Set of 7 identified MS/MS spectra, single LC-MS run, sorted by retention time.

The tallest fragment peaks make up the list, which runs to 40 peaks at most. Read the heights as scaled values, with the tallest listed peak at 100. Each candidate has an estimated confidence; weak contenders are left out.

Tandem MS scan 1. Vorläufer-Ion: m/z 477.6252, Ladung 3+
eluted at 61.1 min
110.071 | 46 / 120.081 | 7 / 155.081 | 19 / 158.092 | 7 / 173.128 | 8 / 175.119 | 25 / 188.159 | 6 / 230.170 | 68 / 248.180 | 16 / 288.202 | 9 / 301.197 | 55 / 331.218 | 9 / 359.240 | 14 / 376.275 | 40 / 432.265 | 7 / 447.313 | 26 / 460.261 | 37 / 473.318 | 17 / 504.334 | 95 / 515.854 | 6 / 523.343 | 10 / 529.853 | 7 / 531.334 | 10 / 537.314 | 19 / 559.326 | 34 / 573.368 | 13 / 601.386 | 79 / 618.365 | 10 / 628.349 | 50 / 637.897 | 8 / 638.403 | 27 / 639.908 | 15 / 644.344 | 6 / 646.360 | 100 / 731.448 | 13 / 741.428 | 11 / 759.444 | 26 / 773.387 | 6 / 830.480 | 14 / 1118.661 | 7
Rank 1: (tmt)-TEVSIAPGAK(tmt)
How sure: secure, 99%
Competing matches: -
PTMs: a TMT 6/10/11-plex tag on the N-terminus and a TMT 6/10/11-plex tag on K10
Precursor error: -0.6 ppm
Protein's organism: Bos taurus
Measured neutral mass: 1429.854 Da
Fragment matches: 376.28 y1; 447.31 y2; 504.33 y3; 601.39 y4; 301.20 y4^2+; 331.22 b1; 460.26 b2; 559.33 b3; 646.36 b4; 759.44 b5; 830.48 b6; 628.35 b4-H2O; 741.43 b5-H2O; 432.27 a2; 531.33 a3; 618.37 a4; 731.45 a5; 155.08 internal PG; 230.17 intact tag

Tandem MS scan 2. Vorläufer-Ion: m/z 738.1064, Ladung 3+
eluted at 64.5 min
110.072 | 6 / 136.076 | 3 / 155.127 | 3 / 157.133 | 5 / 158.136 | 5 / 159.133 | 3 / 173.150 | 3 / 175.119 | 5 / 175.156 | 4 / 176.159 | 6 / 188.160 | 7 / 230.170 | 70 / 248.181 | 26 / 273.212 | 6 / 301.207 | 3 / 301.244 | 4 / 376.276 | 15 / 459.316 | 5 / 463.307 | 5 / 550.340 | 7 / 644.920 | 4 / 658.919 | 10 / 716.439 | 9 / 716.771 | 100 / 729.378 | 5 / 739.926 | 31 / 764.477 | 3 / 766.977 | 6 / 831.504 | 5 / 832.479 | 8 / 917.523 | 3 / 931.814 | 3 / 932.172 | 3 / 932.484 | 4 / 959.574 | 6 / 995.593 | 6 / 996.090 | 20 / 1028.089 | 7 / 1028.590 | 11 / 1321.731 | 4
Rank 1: (tmt)-GK(tmt)WEK(tmt)PFEM(ox)K(tmt)
How sure: probable, 90%
Competing matches: -
PTMs: a TMT 6/10/11-plex tag on the N-terminus, a TMT 6/10/11-plex tag on K2, a TMT 6/10/11-plex tag on K5, oxidation on M9 and a TMT 6/10/11-plex tag on K10
Precursor error: +3.5 ppm
Protein's organism: Bos taurus
Measured neutral mass: 2211.297 Da
Fragment matches: 376.28 y1; 959.57 b4; 658.92 b5^2+; 459.32 y2-CH4SO; 832.48 y5-CH4SO; 716.77 p-CH4SO^3+; 230.17 intact tag

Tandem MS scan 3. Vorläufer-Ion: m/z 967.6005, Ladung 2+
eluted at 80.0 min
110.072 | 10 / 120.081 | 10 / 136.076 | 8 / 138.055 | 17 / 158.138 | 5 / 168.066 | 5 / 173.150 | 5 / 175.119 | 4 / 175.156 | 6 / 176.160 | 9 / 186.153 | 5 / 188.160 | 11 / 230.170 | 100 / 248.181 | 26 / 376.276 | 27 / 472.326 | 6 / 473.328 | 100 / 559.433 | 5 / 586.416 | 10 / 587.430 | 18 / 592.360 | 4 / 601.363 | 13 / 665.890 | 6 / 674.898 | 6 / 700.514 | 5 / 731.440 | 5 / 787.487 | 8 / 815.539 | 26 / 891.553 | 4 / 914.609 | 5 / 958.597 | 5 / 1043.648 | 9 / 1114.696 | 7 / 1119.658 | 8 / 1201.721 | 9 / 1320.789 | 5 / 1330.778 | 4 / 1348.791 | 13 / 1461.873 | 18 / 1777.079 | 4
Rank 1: (tmt)-K(tmt)LDVEASFLPK(tmt)
How sure: secure, 99%
Competing matches: -
PTMs: a TMT 6/10/11-plex tag on the N-terminus, a TMT 6/10/11-plex tag on K1 and a TMT 6/10/11-plex tag on K11
Precursor error: +0.4 ppm
Protein's organism: Bos taurus
Measured neutral mass: 1933.186 Da
Fragment matches: 376.28 y1; 473.33 y2; 586.42 y3; 891.55 y6; 1119.66 y8; 587.43 b1; 700.51 b2; 815.54 b3; 914.61 b4; 1043.65 b5; 1114.70 b6; 1201.72 b7; 601.36 b7^2+; 1348.79 b8; 674.90 b8^2+; 1461.87 b9; 731.44 b9^2+; 592.36 b7-H2O^2+; 1330.78 b8-H2O; 665.89 b8-H2O^2+; 559.43 a1; 1320.79 a8; 958.60 p-H2O^2+; 120.08 F immonium; 230.17 intact tag

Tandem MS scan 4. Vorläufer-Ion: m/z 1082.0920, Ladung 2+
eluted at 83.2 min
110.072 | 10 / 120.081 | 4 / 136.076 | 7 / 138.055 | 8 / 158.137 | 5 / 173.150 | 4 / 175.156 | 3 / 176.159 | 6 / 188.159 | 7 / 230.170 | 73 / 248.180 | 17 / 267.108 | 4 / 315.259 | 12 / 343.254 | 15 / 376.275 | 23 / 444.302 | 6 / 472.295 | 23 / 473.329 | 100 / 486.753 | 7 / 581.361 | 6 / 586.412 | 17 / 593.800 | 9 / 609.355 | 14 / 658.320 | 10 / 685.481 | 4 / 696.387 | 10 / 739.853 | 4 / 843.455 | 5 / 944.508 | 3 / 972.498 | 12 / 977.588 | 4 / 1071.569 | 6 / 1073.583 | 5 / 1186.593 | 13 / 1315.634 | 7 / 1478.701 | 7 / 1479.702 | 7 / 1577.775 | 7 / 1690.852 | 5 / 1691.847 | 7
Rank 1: (tmt)-IEHSFEVDEYVLPK(tmt)
How sure: secure, 99%
Competing matches: -
PTMs: a TMT 6/10/11-plex tag on the N-terminus and a TMT 6/10/11-plex tag on K14
Precursor error: +1.4 ppm
Protein's organism: Bos taurus
Measured neutral mass: 2162.169 Da
Fragment matches: 376.28 y1; 473.33 y2; 586.41 y3; 685.48 y4; 977.59 y6; 343.25 b1; 472.30 b2; 609.36 b3; 696.39 b4; 843.46 b5; 972.50 b6; 1071.57 b7; 1186.59 b8; 593.80 b8^2+; 1315.63 b9; 658.32 b9^2+; 1478.70 b10; 739.85 b10^2+; 1577.78 b11; 1690.85 b12; 315.26 a1; 444.30 a2; 581.36 a3; 944.51 a6; 1073.58 p-NH3^2+; 267.11 internal EH; 110.07 H immonium; 120.08 F immonium; 136.08 Y immonium; 230.17 intact tag; 1479.70 b10 isotope; 1691.85 b12 isotope

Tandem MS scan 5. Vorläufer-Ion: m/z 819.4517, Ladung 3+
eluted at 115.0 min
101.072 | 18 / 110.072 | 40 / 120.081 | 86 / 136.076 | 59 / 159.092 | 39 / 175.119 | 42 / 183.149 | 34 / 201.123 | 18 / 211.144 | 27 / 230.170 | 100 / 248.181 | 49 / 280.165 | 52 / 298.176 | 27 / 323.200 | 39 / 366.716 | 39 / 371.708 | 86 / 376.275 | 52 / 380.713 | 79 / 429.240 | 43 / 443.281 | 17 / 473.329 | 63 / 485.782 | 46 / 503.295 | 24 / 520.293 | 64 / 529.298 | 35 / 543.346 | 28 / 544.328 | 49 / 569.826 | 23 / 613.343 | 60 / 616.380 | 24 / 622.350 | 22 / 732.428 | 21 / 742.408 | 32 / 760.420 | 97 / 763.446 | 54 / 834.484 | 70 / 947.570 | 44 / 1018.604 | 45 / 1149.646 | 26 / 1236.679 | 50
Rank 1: (tmt)-NVM(ox)FSPLSVSMALAFLSLGAR
How sure: probable, 90%
Competing matches: -
PTMs: a TMT 6/10/11-plex tag on the N-terminus and oxidation on M3
Precursor error: +6.6 ppm
Measured neutral mass: 2455.333 Da
Fragment matches: 175.12 y1; 503.30 y5; 616.38 y6; 763.45 y7; 834.48 y8; 947.57 y9; 1018.60 y10; 1149.65 y11; 1236.68 y12; 443.28 b2; 760.42 b5-CH4SO; 280.17 internal SPL-H2O; 298.18 internal SPL; 120.08 F immonium; 230.17 intact tag

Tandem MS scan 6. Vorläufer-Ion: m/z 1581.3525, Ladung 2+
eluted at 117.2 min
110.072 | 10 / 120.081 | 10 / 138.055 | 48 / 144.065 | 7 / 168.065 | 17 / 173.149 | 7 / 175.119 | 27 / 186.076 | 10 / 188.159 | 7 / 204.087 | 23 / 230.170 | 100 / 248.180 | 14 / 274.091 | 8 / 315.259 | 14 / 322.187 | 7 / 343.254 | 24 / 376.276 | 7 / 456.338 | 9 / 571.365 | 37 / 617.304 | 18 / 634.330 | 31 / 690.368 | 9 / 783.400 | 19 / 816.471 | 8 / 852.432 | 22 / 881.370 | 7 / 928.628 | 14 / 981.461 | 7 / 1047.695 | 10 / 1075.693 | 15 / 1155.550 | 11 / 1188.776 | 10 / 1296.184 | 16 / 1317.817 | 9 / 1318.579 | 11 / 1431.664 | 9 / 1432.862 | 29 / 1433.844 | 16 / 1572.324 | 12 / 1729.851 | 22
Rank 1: (tmt)-LLDK(tmt)FIEDAQVLYSSEAFPTNFR
How sure: secure, 99%
Competing matches: -
PTMs: a TMT 6/10/11-plex tag on the N-terminus and a TMT 6/10/11-plex tag on K4
Precursor error: +1.7 ppm
Measured neutral mass: 3160.690 Da
Fragment matches: 175.12 y1; 322.19 y2; 634.33 y5; 852.43 y7; 1155.55 y10; 1729.85 y15; 343.25 b1; 456.34 b2; 571.37 b3; 928.63 b4; 1075.69 b5; 1188.78 b6; 1317.82 b7; 617.30 y5-NH3; 315.26 a1; 1047.70 a5; 120.08 F immonium; 230.17 intact tag

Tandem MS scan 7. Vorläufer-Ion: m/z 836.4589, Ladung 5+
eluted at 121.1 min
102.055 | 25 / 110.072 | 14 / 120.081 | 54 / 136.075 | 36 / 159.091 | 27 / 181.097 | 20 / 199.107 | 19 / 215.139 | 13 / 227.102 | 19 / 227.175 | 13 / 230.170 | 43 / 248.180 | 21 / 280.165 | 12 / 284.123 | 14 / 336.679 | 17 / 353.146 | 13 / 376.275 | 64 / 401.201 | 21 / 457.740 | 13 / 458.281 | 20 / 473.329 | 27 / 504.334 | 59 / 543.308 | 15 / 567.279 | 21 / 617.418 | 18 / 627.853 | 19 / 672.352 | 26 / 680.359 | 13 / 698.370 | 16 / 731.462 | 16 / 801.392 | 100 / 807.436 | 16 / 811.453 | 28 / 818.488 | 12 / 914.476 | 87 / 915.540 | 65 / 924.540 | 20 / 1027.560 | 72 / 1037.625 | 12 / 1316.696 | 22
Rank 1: (tmt)-ANQEELLPEGSITLIILLTDGDPTVGETNPSNIQK(tmt)
How sure: probable, 90%
Competing matches: -
PTMs: a TMT 6/10/11-plex tag on the N-terminus and a TMT 6/10/11-plex tag on K35
Precursor error: +4.1 ppm
Protein's organism: Bos taurus
Measured neutral mass: 4177.258 Da
Fragment matches: 376.28 y1; 504.33 y2; 617.42 y3; 731.46 y4; 818.49 y5; 915.54 y6; 1316.70 y10; 807.44 y13^2+; 543.31 b3; 672.35 b4; 801.39 b5; 914.48 b6; 1027.56 b7; 181.10 internal PT-H2O; 199.11 internal PT; 215.14 internal IT; 227.10 internal PE; 227.18 internal LL; 284.12 internal PEG; 102.06 E immonium; 230.17 intact tag

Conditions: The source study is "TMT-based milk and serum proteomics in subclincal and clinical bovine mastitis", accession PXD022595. Sample species: Bos taurus. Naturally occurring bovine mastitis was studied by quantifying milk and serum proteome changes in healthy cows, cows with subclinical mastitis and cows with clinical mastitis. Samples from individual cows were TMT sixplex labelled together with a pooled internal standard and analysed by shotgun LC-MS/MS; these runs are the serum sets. Cleavage enzyme: trypsin. Spectra from Q Exactive.